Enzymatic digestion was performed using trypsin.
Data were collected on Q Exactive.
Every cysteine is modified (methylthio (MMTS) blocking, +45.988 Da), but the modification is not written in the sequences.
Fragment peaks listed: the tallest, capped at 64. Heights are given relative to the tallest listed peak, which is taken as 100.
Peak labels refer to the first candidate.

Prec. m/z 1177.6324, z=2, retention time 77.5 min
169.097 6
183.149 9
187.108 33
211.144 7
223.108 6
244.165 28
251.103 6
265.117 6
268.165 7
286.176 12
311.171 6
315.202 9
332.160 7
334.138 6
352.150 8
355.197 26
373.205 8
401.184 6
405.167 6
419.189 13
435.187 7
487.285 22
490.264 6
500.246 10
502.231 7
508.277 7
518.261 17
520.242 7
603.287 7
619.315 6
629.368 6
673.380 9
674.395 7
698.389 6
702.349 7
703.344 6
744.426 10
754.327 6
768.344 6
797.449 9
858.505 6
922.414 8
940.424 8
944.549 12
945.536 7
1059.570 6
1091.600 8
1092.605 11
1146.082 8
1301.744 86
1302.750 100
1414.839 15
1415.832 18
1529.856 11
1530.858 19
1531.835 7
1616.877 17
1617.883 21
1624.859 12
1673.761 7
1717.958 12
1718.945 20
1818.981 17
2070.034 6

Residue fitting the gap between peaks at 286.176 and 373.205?
With a residue mass of 87.032, serine (S) matches the gap of 87.029.

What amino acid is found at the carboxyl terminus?
K, that is, lysine.

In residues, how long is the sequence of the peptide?
Residue count: 23.

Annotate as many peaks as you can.
- 244.165: y2
- 315.202: y3
- 487.285: y5
- 673.380: y7
- 744.426: y8
- 944.549: y10
- 1091.600: y11
- 1301.744: y13
- 1414.839: y14
- 1529.856: y15
- 1616.877: y16
- 1717.958: y17
- 1818.981: y18
- 187.108: b2
- 286.176: b3
- 373.205: b4
- 940.424: b9
- 169.097: b2-18
- 268.165: b3-18
- 355.197: b4-18
- 518.261: b5-18
- 619.315: b6-18
- 922.414: b9-18
- 183.149: LP-28 internal
- 211.144: LP internal
- 223.108: SY-28 internal
- 251.103: SY internal
- 265.117: YT internal
- 334.138: SYT-18 internal
- 352.150: SYT internal
- 629.368: PIFSLA internal
- 1092.605: y11 13C
- 1302.750: y13 13C
- 1415.832: y14 13C
- 1530.858: y15 13C
- 1617.883: y16 13C

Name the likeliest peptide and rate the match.
- SVVSYTTSDLPIFSLASVTAAPK, probability 99%

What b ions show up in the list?
b2, b3, b4 and b9.

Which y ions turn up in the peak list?
y2, y3, y5, y7, y8, y10, y11, y13, y14, y15, y16, y17 and y18.

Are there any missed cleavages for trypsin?
No, none.

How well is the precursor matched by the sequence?
Calculation gives m/z 1177.6281, hence an error of +3.6 ppm.